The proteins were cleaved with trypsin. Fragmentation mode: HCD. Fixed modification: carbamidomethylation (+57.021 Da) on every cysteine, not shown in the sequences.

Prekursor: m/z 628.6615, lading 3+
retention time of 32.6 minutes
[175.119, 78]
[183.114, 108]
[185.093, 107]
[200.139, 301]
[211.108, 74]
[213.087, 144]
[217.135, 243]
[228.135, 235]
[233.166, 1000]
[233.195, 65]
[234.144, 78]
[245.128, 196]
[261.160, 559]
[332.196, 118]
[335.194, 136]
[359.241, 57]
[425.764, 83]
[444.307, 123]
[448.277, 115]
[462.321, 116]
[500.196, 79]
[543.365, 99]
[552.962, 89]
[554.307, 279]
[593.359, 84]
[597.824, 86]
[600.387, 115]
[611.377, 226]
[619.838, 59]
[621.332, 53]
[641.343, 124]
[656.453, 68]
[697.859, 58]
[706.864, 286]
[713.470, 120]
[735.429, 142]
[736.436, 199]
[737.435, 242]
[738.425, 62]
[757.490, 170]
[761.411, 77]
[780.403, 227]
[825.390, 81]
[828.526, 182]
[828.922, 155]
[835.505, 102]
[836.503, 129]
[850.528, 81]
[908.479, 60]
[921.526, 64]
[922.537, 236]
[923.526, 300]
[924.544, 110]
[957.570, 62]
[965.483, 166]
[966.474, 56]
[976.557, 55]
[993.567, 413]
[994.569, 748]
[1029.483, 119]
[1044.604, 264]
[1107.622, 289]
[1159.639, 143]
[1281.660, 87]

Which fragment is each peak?
175.119 -> y1+; 200.139 -> a2+; 211.108 -> b2-NH3+; 228.135 -> b2+; 359.241 -> y3+; 425.764 -> y7++; 554.307 -> y9++; 597.824 -> y10++; 600.387 -> y5+; 641.343 -> y11++; 697.859 -> y12-H2O++; 706.864 -> y12++; 713.470 -> y6+; 780.403 -> y13++; 828.922 -> y14++; 850.528 -> y7+; 1107.622 -> y9+; 1281.660 -> y11+

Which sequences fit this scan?
INPFMSSPCHIQIIAR
Posterior probability: 0.99

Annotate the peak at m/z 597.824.
The ion at m/z 597.824 is y10++, corresponding to the last 10 residues (SPCHIQIIAR), charge 2+.